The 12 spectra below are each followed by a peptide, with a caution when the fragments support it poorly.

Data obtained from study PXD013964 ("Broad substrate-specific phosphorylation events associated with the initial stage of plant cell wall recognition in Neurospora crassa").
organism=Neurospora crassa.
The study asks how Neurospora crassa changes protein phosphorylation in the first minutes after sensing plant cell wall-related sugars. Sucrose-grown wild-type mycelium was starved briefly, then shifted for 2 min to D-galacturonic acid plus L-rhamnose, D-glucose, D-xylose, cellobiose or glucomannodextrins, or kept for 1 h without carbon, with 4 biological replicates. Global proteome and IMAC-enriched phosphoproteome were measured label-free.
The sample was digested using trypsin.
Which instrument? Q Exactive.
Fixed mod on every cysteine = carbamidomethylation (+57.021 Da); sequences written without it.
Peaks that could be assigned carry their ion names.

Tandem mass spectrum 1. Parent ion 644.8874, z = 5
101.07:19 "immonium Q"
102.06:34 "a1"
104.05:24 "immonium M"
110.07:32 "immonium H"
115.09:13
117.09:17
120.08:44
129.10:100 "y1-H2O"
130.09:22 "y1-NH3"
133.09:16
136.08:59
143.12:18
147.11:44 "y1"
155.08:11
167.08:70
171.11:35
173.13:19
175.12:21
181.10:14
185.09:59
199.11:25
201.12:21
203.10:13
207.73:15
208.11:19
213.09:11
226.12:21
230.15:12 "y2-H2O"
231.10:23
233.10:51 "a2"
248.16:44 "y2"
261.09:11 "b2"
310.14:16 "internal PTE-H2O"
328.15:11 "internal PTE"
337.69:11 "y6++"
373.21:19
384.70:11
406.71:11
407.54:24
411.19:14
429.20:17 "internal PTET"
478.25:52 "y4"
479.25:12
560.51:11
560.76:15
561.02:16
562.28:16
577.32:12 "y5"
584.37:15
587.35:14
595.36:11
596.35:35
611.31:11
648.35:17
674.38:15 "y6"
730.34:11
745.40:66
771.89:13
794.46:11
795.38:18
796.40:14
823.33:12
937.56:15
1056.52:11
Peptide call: EMPTETVQEVTHEHEKEDAASS(+79.97)PVTETK picked at isotope +1 [0.15] / EMPTETVQEVTHEHEKEDAAS(+79.97)SPVTETK picked at isotope +1 [0.15] / EMPT(+79.97)ETVQEVTHEHEKEDAASSPVTETK picked at isotope +1 [0.10] / EMPTET(+79.97)VQEVTHEHEKEDAASSPVTETK picked at isotope +1 [0.10]

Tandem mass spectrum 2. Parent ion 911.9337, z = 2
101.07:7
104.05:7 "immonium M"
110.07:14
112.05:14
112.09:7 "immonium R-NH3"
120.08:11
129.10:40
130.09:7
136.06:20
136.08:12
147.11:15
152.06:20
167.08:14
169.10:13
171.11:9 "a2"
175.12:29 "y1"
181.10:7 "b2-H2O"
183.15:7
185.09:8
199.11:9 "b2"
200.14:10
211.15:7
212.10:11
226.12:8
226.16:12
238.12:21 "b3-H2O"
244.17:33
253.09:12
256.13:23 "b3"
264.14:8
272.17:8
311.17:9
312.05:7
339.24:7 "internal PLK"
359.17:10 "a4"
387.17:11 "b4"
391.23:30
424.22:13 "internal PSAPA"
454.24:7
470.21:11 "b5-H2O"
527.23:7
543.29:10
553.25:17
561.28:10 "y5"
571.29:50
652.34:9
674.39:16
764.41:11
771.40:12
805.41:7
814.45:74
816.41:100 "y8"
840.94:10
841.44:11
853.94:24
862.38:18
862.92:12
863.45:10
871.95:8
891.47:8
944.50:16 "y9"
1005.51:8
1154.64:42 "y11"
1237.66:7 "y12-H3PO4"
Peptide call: PTGMTT(+79.97)PLKPSAPAMSR [0.85] / PTGMT(+79.97)TPLKPSAPAMSR [0.10]
Modified residues: phosphorylation on T6 | Monoisotopic mass: 1821.8518 Da | Mass error: +0.6 ppm | Share of listed intensity explained: 33% | Residues the ladder does not order: P1-T2, T5-T6, P7-L8, P10-A12, P13-S16

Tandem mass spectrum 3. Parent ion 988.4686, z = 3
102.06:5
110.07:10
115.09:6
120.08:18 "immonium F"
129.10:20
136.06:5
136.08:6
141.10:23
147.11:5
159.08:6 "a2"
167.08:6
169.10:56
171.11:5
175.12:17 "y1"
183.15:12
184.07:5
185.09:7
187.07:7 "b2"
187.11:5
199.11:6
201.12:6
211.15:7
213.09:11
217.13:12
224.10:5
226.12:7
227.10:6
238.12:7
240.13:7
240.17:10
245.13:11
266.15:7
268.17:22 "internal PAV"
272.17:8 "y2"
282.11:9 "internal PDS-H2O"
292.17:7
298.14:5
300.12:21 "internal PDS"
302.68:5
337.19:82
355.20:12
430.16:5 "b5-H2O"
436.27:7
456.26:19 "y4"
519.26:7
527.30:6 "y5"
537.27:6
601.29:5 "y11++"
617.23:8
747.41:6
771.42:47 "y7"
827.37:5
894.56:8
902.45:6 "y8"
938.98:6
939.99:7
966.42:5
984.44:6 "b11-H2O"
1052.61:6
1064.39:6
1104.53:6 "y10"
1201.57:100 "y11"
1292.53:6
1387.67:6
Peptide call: DASSSPSPTATP(+15.99)IPAVS(+79.97)VPDSMPFAPSPR picked at isotope +1 [0.20] / DASSSPSPTATPIP(+15.99)AVS(+79.97)VPDSMPFAPSPR picked at isotope +1 [0.20] / DASSS(+79.97)PSPTATPIPAVSVPDSM(+15.99)PFAPSPR picked at isotope +1 [0.15] / DASSSPS(+79.97)PTATPIPAVSVPDSM(+15.99)PFAPSPR picked at isotope +1 [0.05]

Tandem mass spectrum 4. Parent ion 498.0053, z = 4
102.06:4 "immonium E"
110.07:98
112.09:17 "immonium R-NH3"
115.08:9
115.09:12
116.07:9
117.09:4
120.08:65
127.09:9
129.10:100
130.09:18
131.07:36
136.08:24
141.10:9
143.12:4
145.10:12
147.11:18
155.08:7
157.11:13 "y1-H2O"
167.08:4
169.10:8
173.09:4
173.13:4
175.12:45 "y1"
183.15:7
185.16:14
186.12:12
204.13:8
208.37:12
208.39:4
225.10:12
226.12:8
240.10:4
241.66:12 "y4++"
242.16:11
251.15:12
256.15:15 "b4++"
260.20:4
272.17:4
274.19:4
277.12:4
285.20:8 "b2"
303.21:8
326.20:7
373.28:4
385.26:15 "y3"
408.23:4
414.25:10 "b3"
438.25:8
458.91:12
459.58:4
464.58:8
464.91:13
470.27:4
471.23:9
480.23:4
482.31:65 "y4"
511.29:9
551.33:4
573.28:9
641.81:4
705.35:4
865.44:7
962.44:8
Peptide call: RKEPPATAS(+79.97)STDGKPPLR picked at isotope +1 [0.25] / RKEPPAT(+79.97)ASSTDGKPPLR picked at isotope +1 [0.25] / RKEPPATASS(+79.97)TDGKPPLR picked at isotope +1 [0.15] / RKEPPATASST(+79.97)DGKPPLR picked at isotope +1 [0.10]

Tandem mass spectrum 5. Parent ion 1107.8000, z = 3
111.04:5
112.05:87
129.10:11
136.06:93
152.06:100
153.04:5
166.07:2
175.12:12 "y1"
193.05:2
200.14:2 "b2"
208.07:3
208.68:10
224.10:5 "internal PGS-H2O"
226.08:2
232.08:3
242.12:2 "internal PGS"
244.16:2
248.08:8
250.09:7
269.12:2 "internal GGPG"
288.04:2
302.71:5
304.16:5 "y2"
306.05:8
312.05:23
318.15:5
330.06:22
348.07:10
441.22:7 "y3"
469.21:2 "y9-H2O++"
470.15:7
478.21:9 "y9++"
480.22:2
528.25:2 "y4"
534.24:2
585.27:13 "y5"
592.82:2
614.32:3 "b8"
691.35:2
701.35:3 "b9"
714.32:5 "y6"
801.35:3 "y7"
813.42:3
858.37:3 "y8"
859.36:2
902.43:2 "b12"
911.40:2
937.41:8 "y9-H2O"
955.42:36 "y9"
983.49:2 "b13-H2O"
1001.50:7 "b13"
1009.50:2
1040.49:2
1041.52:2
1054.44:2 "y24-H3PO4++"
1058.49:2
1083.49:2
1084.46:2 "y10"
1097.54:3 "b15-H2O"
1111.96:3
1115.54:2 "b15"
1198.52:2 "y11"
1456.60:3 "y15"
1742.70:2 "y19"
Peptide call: KAGGGGSVSGSGVGGPGS(+79.97)AAGGGDGGGSNEPGSEGSHER picked at isotope +1 [0.95]
Modified residues: phosphorylation on S18 | Monoisotopic mass: 3319.3723 Da | Share of listed intensity explained: 25% | Residues the ladder does not order: K1-A2, G3-V8, G10-G12, P16-A20, G21-D24, G25-S28

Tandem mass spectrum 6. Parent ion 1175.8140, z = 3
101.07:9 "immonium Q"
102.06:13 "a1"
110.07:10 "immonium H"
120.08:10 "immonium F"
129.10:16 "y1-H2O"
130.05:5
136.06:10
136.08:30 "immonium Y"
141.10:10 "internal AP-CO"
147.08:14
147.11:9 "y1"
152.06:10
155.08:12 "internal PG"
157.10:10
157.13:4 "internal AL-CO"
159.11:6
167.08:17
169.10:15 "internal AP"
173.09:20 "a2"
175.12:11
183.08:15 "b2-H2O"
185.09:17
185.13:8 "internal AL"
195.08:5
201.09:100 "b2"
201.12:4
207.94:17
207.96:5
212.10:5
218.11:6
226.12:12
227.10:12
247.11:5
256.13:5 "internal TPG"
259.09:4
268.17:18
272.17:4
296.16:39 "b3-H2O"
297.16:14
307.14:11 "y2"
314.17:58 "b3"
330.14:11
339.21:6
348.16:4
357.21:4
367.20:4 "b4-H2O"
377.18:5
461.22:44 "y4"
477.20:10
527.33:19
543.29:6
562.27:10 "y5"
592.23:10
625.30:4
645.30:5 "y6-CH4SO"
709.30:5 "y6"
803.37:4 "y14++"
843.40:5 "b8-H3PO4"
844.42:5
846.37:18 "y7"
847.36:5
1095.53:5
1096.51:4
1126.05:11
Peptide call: EALAPS(+79.97)YEDGESTTEEEAQADNFIHM(+15.99)TPGCK picked at isotope +2 [0.30] / EALAPSYEDGES(+79.97)TTEEEAQADNFIHM(+15.99)TPGCK picked at isotope +2 [0.20] / EALAPSYEDGESTT(+79.97)EEEAQADNFIHM(+15.99)TPGCK picked at isotope +2 [0.15] / EALAPSYEDGEST(+79.97)TEEEAQADNFIHM(+15.99)TPGCK picked at isotope +2 [0.15]

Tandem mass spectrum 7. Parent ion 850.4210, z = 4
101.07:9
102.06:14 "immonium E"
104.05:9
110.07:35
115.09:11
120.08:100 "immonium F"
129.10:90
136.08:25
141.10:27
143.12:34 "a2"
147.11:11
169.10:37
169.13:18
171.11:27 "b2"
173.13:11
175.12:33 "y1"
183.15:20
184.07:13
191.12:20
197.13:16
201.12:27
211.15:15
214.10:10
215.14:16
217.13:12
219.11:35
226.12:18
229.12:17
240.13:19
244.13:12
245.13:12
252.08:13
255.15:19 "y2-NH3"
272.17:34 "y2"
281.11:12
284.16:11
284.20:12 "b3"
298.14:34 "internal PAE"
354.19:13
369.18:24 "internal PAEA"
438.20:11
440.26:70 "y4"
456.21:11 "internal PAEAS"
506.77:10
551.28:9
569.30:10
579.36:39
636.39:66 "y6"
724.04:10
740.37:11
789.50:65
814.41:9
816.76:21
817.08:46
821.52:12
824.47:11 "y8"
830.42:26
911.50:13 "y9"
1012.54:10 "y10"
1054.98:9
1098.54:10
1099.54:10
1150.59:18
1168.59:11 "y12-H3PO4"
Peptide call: GIITDDAFDSITSLLPAEASLS(+79.97)STSSTPVPAPR picked at isotope +2 [0.20] / GIITDDAFDS(+79.97)ITSLLPAEASLSSTSSTPVPAPR picked at isotope +2 [0.15] / GIITDDAFDSITSLLPAEASLSS(+79.97)TSSTPVPAPR picked at isotope +2 [0.15] / GIIT(+79.97)DDAFDSITSLLPAEASLSSTSSTPVPAPR picked at isotope +2 [0.10]

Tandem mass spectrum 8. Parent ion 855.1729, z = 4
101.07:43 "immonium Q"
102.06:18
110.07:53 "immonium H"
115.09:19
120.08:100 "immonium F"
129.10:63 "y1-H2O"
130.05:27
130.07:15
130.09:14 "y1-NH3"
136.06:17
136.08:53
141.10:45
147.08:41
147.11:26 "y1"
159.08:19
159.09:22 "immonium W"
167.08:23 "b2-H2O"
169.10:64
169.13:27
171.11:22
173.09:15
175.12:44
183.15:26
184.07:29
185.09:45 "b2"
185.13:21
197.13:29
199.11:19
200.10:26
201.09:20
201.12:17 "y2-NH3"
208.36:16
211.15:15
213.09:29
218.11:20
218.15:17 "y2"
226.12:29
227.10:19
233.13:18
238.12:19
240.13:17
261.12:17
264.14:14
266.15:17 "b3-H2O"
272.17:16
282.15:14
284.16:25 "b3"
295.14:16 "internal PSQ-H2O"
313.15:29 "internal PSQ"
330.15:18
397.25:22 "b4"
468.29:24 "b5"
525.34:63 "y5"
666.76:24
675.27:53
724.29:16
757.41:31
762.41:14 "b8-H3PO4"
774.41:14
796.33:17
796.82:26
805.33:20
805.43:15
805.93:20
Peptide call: SPVLAPQS(+79.97)WGGSAQPDPSQFPPTHGAITPPIAK picked at isotope +1 [0.20] / SPVLAPQSWGGS(+79.97)AQPDPSQFPPTHGAITPPIAK picked at isotope +1 [0.20] / SPVLAPQSWGGSAQPDPS(+79.97)QFPPTHGAITPPIAK picked at isotope +1 [0.15] / SPVLAPQSWGGSAQPDPSQFPPTHGAIT(+79.97)PPIAK picked at isotope +1 [0.10]

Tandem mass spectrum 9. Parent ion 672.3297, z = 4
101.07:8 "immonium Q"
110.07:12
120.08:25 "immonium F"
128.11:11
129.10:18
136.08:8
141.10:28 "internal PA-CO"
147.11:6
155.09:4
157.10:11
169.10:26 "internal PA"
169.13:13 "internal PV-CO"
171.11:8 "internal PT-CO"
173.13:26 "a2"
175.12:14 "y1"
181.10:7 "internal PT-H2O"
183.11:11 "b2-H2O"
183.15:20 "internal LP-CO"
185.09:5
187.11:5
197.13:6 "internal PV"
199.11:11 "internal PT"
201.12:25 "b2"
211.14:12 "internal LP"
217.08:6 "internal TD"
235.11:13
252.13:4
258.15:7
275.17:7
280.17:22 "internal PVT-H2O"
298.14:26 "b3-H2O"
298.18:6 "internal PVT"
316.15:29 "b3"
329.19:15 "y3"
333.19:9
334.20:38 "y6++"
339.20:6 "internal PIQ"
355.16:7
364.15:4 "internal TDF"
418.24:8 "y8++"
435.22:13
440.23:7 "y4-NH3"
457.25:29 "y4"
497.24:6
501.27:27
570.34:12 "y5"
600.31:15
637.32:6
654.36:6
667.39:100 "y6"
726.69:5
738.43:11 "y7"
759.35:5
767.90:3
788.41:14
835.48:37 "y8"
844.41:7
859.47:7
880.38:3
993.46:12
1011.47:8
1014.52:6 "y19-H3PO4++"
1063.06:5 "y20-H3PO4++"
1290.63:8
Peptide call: VTDFPTEDDRPS(+79.97)LPVTPAPIQGPR picked at isotope +1 [0.35] / VTDFPTEDDRPSLPVT(+79.97)PAPIQGPR picked at isotope +1 [0.30] / VTDFPT(+79.97)EDDRPSLPVTPAPIQGPR picked at isotope +1 [0.25]

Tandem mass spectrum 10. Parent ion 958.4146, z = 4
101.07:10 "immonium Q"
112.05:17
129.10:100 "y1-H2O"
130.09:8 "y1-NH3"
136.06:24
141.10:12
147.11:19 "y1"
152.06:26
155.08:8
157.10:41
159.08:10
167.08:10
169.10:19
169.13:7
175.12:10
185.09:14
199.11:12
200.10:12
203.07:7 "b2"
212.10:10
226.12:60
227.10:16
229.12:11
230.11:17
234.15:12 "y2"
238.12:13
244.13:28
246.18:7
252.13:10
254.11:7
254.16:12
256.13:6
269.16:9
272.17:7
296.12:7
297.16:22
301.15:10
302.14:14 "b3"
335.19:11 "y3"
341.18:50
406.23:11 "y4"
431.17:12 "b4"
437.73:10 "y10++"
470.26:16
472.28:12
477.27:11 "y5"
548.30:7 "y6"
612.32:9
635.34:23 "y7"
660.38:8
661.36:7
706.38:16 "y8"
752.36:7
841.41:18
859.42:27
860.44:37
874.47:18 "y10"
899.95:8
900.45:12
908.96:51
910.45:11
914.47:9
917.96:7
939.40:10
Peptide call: SDVEMADASAAQT(+79.97)PAPESAAQTQQTDDASPAASAAATSK picked at isotope +2 [0.30] / SDVEMADAS(+79.97)AAQTPAPESAAQTQQTDDASPAASAAATSK picked at isotope +2 [0.30] / SDVEMADASAAQTPAPESAAQTQQTDDAS(+79.97)PAASAAATSK picked at isotope +2 [0.20]

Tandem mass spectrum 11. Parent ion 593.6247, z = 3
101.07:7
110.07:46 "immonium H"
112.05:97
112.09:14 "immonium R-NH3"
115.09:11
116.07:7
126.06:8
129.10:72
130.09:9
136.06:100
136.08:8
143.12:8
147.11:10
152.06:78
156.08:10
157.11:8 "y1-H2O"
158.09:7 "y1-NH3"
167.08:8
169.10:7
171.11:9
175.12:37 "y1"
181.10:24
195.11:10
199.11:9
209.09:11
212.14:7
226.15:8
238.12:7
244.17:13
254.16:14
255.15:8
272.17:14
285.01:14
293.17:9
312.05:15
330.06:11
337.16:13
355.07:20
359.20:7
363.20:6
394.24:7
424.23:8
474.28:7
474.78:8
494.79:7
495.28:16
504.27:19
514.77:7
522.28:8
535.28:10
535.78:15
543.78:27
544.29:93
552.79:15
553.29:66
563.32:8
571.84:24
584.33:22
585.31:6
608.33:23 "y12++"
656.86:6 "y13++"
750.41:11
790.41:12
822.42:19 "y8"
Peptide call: ST(+79.97)PTPPPAKPTAPSHGR [0.40] / STPT(+79.97)PPPAKPTAPSHGR [0.20] / S(+79.97)TPTPPPAKPTAPSHGR [0.10]

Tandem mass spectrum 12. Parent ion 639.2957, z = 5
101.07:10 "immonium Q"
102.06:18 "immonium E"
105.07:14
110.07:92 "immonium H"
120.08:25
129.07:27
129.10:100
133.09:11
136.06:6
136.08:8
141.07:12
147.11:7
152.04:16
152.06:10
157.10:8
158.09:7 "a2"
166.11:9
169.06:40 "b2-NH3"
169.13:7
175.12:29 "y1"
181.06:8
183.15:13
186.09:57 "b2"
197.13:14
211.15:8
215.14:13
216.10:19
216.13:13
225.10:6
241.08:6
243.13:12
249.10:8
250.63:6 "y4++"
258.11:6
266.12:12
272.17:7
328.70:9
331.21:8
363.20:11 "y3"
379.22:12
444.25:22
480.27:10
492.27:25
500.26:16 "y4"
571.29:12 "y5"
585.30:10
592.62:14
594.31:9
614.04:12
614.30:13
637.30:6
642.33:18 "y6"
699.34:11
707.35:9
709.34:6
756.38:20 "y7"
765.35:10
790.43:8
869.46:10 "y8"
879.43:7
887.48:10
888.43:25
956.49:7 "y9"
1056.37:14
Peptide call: GQLEEQHQPIALHS(+79.97)QSSM(+15.99)HSLNAAHTSR picked at isotope +2 [0.35] / GQLEEQHQPIALHSQSS(+79.97)M(+15.99)HSLNAAHTSR picked at isotope +2 [0.30] / GQLEEQHQPIALHSQS(+79.97)SM(+15.99)HSLNAAHTSR picked at isotope +2 [0.20]